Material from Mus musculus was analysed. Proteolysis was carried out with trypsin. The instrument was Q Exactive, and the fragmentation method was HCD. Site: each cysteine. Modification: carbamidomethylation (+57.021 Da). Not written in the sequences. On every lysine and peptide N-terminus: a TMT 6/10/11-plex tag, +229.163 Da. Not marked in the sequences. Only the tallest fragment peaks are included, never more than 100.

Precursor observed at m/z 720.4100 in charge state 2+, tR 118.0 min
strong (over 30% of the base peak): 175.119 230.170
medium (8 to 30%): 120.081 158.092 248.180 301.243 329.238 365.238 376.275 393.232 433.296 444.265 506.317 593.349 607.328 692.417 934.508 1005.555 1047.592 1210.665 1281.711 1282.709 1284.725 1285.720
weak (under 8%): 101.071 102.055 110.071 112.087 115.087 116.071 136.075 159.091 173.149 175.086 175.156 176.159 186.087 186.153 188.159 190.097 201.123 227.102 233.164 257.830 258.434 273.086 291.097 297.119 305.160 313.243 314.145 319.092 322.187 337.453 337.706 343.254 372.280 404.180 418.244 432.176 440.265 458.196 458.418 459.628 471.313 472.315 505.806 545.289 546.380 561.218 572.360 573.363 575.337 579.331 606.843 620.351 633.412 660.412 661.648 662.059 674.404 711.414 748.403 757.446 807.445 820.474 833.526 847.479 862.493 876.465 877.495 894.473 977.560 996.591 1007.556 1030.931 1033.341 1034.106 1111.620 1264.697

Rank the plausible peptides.
YLSVQGQLFR [0.99]

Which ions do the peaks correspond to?
  175.119 y1 +R
  322.187 y2 +F
  620.351 y5 +GQL
  748.403 y6 +Q
  847.479 y7 +V
  934.508 y8 +S
  1047.592 y9 +L
  393.232 b1 +Y
  506.317 b2 +L
  593.349 b3 +S
  692.417 b4 +V
  820.474 b5 +Q
  877.495 b6 +G
  1005.555 b7 +Q
  158.092 y1-NH3
  305.160 y2-NH3
  418.244 y3-NH3
  575.337 b3-H2O
  674.404 b4-H2O
  365.238 a1
  977.560 a7
  711.414 p-H2O^2
  314.145 int QGQ
  101.071 imm(Q)
  112.087 imm(R-NH3)
  120.081 imm(F)
  136.075 imm(Y)
  230.170 intact tag
Likely interfering peptide: VDYLSSLGK (2+), giving y1 376.275, y2 433.296, b2 444.265, y3 546.380, b3 607.328, y4 633.412, b5 807.445, y6 833.526, b6 894.473, y7 996.591, b7 1007.556, y8 1111.620